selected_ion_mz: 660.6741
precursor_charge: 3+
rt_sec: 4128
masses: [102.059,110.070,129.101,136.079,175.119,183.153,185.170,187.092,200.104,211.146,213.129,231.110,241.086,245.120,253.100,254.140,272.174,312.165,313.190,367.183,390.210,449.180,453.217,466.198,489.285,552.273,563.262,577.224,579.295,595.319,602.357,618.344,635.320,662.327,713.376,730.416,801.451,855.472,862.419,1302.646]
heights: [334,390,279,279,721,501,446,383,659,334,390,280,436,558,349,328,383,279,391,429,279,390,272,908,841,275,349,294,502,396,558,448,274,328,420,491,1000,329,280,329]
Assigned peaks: 175.12 [y1]; 390.21 [y4]; 489.29 [y5]; 602.36 [y6]; 730.42 [y7]; 801.45 [y8]; 466.20 [b4]; 579.30 [b5]; 245.12 [y2-NH3]; 187.09 [y4-NH3²⁺]; 449.18 [b4-NH3]; 662.33 [b6-H2O]; 200.10 [int(AQ)]; 110.07 [H immonium]
ID: VNHDLTQEEIAQLVGASR (confidence 90%)
Theoretical neutral mass: 1979.0072 Da
Error: -3.4 ppm
Matched intensity: 47%
Cleavages seen: 8 of 17
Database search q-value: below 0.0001

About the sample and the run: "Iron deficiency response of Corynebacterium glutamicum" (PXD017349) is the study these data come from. This one is from Corynebacterium glutamicum ATCC 13032. Sample conditions: strain: ATCC 13032; genotype: wild type; material: cells; medium: glucose minimal medium; time: late exponential phase; treatment: regular iron; dose: 36 µM iron. The proteins had been digested by trypsin. Instrument for these spectra: TripleTOF 6600.